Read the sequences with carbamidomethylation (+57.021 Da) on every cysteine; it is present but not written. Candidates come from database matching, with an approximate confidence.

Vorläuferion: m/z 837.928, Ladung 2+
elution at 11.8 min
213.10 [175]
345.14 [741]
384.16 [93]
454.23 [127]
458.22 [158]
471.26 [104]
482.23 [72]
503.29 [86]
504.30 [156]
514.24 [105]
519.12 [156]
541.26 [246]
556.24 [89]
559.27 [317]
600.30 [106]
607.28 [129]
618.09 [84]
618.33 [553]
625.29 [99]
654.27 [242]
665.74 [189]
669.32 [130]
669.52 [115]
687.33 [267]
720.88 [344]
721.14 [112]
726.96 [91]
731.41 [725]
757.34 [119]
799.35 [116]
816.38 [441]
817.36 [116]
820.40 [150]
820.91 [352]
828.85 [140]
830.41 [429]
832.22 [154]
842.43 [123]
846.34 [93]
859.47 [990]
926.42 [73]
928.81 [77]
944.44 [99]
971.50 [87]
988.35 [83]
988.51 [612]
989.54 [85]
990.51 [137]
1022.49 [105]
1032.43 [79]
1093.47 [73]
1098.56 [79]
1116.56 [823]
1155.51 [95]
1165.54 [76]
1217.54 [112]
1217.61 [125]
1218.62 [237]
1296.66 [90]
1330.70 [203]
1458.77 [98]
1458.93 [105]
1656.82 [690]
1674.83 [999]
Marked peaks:
503.29 y4
618.33 y5 +D
731.41 y6 +I
859.47 y7 +Q
988.51 y8 +E
1116.56 y9 +Q
1217.61 y10 +T
1330.70 y11 +L
1458.77 y12 +Q
345.14 b3 +SEQ
458.22 b4 +L
559.27 b5 +T
687.33 b6 +Q
816.38 b7 +E
944.44 b8 +Q
600.30 y5-H2O
842.43 y7-NH3
1098.56 y9-H2O
720.88 y12-H2O++
541.26 b5-H2O
669.32 b6-H2O
799.35 b7-NH3
926.42 b8-H2O
1155.51 b10-NH3
1674.83 parent
Peptide call: SEQLTQEQIDTINR
Posterior probability: 99%
Modified residues: none
Elemental formula: C68H115N21O28
Bonds covered: 9 of 13
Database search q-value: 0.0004
Neutral mass: 1673.841 Da

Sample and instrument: TsrA-His6 immobilised on Ni-NTA beads and incubated with V. parahaemolyticus lysate; bound proteins separated by SDS-PAGE, Coomassie stained, ~17 kDa band excised for LC-MS/MS protein identification. Recorded for this sample: organism: Vibrio parahaemolyticus; strain: RIMD2210633. Cleaved with trypsin.